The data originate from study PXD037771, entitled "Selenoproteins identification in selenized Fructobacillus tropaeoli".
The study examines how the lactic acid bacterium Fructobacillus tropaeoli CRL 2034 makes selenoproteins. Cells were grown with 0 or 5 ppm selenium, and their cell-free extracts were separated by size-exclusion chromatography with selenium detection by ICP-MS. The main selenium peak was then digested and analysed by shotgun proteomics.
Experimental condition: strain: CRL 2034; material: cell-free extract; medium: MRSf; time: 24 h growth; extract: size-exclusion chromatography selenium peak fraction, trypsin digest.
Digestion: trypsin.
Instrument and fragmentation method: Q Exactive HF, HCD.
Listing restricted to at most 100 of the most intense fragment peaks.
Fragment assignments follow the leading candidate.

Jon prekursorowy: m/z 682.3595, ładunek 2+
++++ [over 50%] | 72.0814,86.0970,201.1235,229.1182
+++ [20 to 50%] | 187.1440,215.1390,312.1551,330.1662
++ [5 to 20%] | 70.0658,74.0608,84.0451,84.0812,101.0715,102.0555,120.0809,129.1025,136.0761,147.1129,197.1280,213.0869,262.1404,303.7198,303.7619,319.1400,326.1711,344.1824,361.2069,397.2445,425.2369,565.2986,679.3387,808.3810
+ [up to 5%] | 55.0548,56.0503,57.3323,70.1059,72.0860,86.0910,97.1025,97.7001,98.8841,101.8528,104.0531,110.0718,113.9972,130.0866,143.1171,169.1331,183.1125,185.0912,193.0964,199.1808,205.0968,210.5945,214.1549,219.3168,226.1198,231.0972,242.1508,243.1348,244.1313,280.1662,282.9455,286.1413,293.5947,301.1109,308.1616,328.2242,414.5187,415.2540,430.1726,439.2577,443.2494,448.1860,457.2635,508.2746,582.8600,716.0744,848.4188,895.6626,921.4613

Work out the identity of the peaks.
y1 147.1129 | y2 262.1404 | y3 361.2069 | y4 508.2746 | y5 565.2986 | y6 679.3387 | y7 808.3810 | y8 921.4613 | b2 229.1182 | b3 330.1662 | b4 443.2494 | y1-H2O 129.1025 | y1-NH3 130.0866 | y2-H2O 244.1313 | y3-NH3 344.1824 | b3-H2O 312.1551 | b4-H2O 425.2369 | a2 201.1235 | a4 415.2540 | int TL-CO 187.1440 | int TL-H2O 197.1280 | int GF 205.0968 | int ET-H2O 213.0869 | int TL 215.1390 | int ET 231.0972 | int LE 243.1348 | int NGF 319.1400 | int TLL 328.2242 | int ETLL 457.2635 | immonium V 72.0814 | immonium T 74.0608 | immonium E-H2O 84.0451 | immonium K-NH3 84.0812 | immonium L/I 86.0970 | immonium E 102.0555 | immonium F 120.0809

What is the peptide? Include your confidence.
VETLLENGFVDK - very strong

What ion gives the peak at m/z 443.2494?
That's b4 at m/z 443.2494, in other words the first 4 residues (VETL), charge 1+.